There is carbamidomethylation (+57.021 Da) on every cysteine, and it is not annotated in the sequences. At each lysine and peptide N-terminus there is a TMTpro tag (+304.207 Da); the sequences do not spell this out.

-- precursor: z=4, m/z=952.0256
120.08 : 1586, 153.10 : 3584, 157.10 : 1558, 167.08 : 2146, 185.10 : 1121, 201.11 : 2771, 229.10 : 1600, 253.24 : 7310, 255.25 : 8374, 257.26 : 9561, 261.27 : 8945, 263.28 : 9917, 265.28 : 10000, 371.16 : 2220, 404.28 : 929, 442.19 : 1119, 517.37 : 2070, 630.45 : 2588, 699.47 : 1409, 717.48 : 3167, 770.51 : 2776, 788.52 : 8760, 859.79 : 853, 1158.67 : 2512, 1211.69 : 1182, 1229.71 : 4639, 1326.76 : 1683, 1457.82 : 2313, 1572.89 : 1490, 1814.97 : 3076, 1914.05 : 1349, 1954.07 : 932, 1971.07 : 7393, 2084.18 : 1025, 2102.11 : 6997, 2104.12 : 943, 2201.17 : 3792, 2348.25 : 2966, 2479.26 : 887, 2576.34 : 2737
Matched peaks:
y_8: 1572.89
y_10: 1814.97
y_11: 1914.05
y_12: 1971.07
y_13: 2102.11
y_14: 2201.17
y_15: 2348.25
y_16: 2479.26
y_17: 2576.34
b_1: 404.28
b_2: 517.37
b_3: 630.45
b_4: 717.48
b_5: 788.52
b_9: 1158.67
b_10: 1229.71
b_11: 1326.76
y_12-NH3: 1954.07
b_4-H2O: 699.47
b_5-H2O: 770.51
b_10-H2O: 1211.69
int. GV: 157.10
int. PM-CO: 201.11
int. PM: 229.10
int. PSAD: 371.16
int. PSADA: 442.19
Imm-F: 120.08
Shortlist:
#1 VIISAPSADAPMFVMGVNQDKYDNS[Dehydrated]LK (confidence 35%)
#2 VIISAPSADAPMFVMGVNQD[Dehydrated]KYDNSLK (confidence 25%)
#3 VIISAPSADAPMFVMGVNQDKYD[Dehydrated]NSLK (confidence 25%)
These differ only in where the modification sits.

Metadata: The sample under study is from Cricetulus griseus. Digestion protease: trypsin. The measurements were made on timsTOF Pro.